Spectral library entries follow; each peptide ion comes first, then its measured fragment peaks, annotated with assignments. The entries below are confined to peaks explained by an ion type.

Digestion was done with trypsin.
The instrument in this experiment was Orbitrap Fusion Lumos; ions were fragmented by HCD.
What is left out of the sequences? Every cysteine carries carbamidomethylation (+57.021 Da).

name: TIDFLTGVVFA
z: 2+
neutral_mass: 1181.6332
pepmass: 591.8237
peaks:
- [120.081, 1000, "imm. F"]
- [237.124, 631, "y2"]
- [187.145, 276, "a2"]
- [86.097, 138, "imm. L/I"]
- [829.447, 103, "b8-H2O"]
- [847.458, 92, "b8"]
- [219.150, 91, "int. VF-CO"]
- [730.379, 84, "b7-H2O"]
- [247.145, 76, "int. VF"]
- [215.140, 73, "b2"]
- [330.167, 70, "b3"]
- [748.389, 69, "b7"]
- [477.236, 59, "b4"]
- [459.225, 56, "b4-H2O"]
- [357.214, 40, "int. TGVV"]
- [336.193, 39, "y3"]
- [572.309, 37, "b5-H2O"]
- [258.146, 33, "int. TGV"]
- [928.515, 32, "b9-H2O"]
- [376.188, 29, "int. IDF"]
- [256.166, 28, "int. GVV"]
- [819.462, 28, "a8"]
- [946.525, 25, "b9"]
- [449.241, 25, "a4"]
- [229.119, 24, "int. ID"]
- [263.103, 23, "int. DF"]
- [673.357, 22, "b6-H2O"]
Confidence: very high

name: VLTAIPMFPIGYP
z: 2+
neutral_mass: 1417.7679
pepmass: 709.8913
peaks:
- [116.071, 1000, "y1"]
- [136.076, 743, "imm. Y"]
- [367.235, 401, "b4-H2O"]
- [385.246, 362, "b4"]
- [268.166, 331, "int. PIG"]
- [431.230, 277, "y4-H2O"]
- [185.165, 276, "a2"]
- [120.081, 245, "imm. F"]
- [376.170, 222, "int. PMF"]
- [643.329, 210, "int. PMFPIG"]
- [213.160, 191, "b2"]
- [286.177, 161, "int. LTA"]
- [546.294, 160, "y5"]
- [296.198, 156, "b3-H2O"]
- [183.150, 149, "int. IP-CO"]
- [314.208, 141, "b3"]
- [586.308, 130, "int. PMFPI"]
- [498.330, 129, "b5"]
- [229.101, 119, "int. PM"]
- [279.135, 105, "y2"]
- [399.262, 105, "int. LTAI"]
- [470.335, 99, "a5"]
- [211.145, 97, "int. IP"]
- [855.481, 82, "b8-H2O"]
- [215.140, 70, "int. LT"]
- [473.224, 62, "int. PMFP"]
- [480.319, 62, "b5-H2O"]
- [173.092, 61, "int. TA"]
- [921.458, 61, "y8"]
- [197.129, 57, "int. LT-H2O"]
- [201.106, 53, "int. PM-CO"]
- [357.251, 51, "a4"]
- [693.364, 48, "y6"]
- [873.491, 46, "b8"]
- [187.145, 39, "int. LT-CO"]
- [358.214, 39, "int. FPI"]
Confidence: very high

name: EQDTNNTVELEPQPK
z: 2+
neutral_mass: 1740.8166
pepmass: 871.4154
peaks:
- [469.278, 1000, "y4"]
- [244.166, 648, "y2"]
- [240.098, 407, "b2-H2O"]
- [840.446, 403, "y7"]
- [939.513, 289, "y8"]
- [598.320, 255, "y5"]
- [355.126, 225, "b3-H2O"]
- [258.109, 219, "b2"]
- [129.103, 217, "y1-H2O"]
- [226.119, 205, "int. PQ"]
- [1040.559, 204, "y9"]
- [711.404, 163, "y6"]
- [1154.603, 160, "y10"]
- [456.174, 146, "b4-H2O"]
- [580.310, 131, "y5-H2O"]
- [147.113, 120, "y1"]
- [1268.644, 112, "y11"]
- [226.155, 99, "y2-H2O"]
- [1137.570, 84, "y10-NH3"]
- [241.083, 82, "b2-NH3"]
- [785.309, 77, "b7-H2O"]
- [822.434, 72, "y7-H2O"]
- [217.082, 68, "int. DT"]
- [189.088, 60, "int. DT-CO"]
- [1484.717, 59, "y13"]
- [102.055, 58, "a1"]
Confidence: very high

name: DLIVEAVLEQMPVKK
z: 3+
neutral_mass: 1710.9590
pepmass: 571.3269
peaks:
- [201.124, 1000, "a2"]
- [229.119, 412, "b2"]
- [685.891, 205, "y12²⁺"]
- [129.103, 192, "y1-H2O"]
- [742.433, 172, "y13²⁺"]
- [972.557, 170, "y8"]
- [636.858, 138, "y11²⁺ iso1"]
- [147.113, 126, "y1"]
- [636.357, 115, "y11²⁺"]
- [300.156, 115, "int. VEA"]
- [342.204, 107, "b3"]
- [471.331, 100, "y4"]
- [859.474, 97, "y7"]
- [413.241, 72, "int. IVEA"]
- [104.053, 68, "imm. M"]
- [1142.663, 58, "y10"]
- [730.429, 58, "y6"]
- [130.087, 53, "y1-NH3"]
- [1071.624, 51, "y9"]
- [101.071, 44, "imm. Q"]
- [627.350, 44, "y11-H2O²⁺"]
- [314.209, 44, "a3"]
- [399.225, 42, "int. VEAV"]
Confidence: very high

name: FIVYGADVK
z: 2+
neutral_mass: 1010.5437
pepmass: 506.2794
peaks:
- [86.097, 1000, "imm. L/I"]
- [233.166, 732, "a2"]
- [120.081, 563, "imm. F"]
- [751.401, 392, "y7"]
- [261.161, 255, "b2"]
- [652.332, 222, "y6"]
- [136.076, 216, "imm. Y"]
- [129.103, 169, "y1-H2O"]
- [489.269, 124, "y5"]
- [246.182, 113, "y2"]
- [147.113, 95, "y1"]
- [84.081, 90, "imm. K-NH3"]
- [185.166, 83, "int. IV-CO"]
- [213.161, 48, "int. IV"]
- [130.087, 48, "y1-NH3"]
- [407.158, 47, "int. YGAD"]
- [235.145, 45, "int. VY-CO"]
- [263.142, 41, "int. VY"]
- [360.230, 33, "b3"]
- [361.210, 27, "y3"]
- [244.094, 25, "int. GAD"]
- [343.163, 25, "int. GADV"]
- [864.485, 22, "y8"]
Confidence: very high